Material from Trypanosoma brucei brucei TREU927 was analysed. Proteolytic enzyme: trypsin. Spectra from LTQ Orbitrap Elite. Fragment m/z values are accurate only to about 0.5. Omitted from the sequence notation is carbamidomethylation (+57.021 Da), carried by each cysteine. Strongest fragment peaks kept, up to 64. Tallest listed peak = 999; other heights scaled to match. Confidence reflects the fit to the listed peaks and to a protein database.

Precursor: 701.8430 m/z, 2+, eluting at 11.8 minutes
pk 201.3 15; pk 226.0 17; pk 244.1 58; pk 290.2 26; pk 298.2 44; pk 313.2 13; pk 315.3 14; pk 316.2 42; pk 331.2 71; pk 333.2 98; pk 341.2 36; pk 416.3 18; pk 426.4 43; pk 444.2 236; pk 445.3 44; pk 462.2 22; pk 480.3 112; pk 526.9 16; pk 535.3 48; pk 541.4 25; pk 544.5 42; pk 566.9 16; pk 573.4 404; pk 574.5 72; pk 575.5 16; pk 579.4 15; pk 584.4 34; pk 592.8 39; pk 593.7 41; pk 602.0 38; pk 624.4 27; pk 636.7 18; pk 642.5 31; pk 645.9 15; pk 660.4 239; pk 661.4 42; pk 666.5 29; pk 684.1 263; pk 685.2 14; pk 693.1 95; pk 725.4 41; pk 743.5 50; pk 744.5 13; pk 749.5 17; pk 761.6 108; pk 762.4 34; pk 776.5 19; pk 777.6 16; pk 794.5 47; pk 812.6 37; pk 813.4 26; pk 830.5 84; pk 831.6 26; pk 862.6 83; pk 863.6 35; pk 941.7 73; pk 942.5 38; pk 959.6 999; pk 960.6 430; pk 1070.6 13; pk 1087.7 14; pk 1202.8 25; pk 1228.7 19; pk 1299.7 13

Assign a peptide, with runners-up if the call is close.
* LSDQPTTSPSVDR: confident, 99%

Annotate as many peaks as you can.
290.2	y2
573.4	y5
660.4	y6
761.6	y7
862.6	y8
959.6	y9
480.3	y9++
544.5	y10++
602.0	y11++
201.3	b2
316.2	b3
444.2	b4
541.4	b5
830.5	b8
941.7	y9-H2O
592.8	y11-H2O++
298.2	b3-H2O
426.4	b4-H2O
624.4	b6-H2O
725.4	b7-H2O
812.6	b8-H2O
693.1	parent-H2O++
445.3	b4 isotope
574.5	y5 isotope
661.4	y6 isotope
762.4	y7 isotope
831.6	b8 isotope
863.6	y8 isotope
960.6	y9 isotope

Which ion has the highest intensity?
It is y9 at m/z 959.6: the last 9 residues (PTTSPSVDR), charge 1+.

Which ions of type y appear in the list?
y2, y5, y6, y7, y8, y9, y10 and y11.